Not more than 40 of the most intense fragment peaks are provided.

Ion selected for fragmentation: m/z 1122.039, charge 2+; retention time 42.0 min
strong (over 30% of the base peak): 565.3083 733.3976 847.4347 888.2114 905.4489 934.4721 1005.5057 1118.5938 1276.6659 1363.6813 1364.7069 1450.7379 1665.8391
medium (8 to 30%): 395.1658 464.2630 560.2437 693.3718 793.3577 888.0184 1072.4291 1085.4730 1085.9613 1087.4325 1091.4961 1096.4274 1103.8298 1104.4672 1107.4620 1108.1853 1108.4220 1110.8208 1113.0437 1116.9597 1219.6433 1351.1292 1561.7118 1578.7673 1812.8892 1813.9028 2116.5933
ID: GAGSSAFSQSSGTLASNPATFQR[Methyl]
Estimated confidence: very high, 99%
Modified residues: methylation on R23
Chemical formula: C94H147N29O35
Calculated monoisotopic mass: 2242.0614 Da
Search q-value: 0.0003
Protein: Decreased expression in renal and prostate cancer protein (DERPC, P0CG12)
Protein's organism: Homo sapiens
Neutral mass: 2242.063 Da
Residues whose order the peaks leave open: G1-A6, P18-A19, F21-R23
Ion assignments: 464.2630 y3 | 565.3083 y4 | 733.3976 y6 | 847.4347 y7 | 934.4721 y8 | 1005.5057 y9 | 1118.5938 y10 | 1219.6433 y11 | 1276.6659 y12 | 1363.6813 y13 | 1450.7379 y14 | 1578.7673 y15 | 1665.8391 y16 | 1812.8892 y17 | 793.3577 b9 | 560.2437 b7-H2O | 1107.4620 b13-H2O | 1113.0437 prec-H2O 2+ | 1813.9028 y17 isotope

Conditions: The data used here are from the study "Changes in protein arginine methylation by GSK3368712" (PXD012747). Sample species: Homo sapiens. The study asks how inhibiting Type I protein arginine methyltransferases with GSK3368712 changes arginine methylation in cancer cell lines. Cells were treated with DMSO, GSK3368712, the PRMT5 inhibitor GSK3203591 or both for 4 days. Methylated peptides were enriched with antibodies against monomethyl, asymmetric dimethyl and symmetric dimethyl arginine. The peptides result from digestion with trypsin. The experiment used HCD for fragmentation.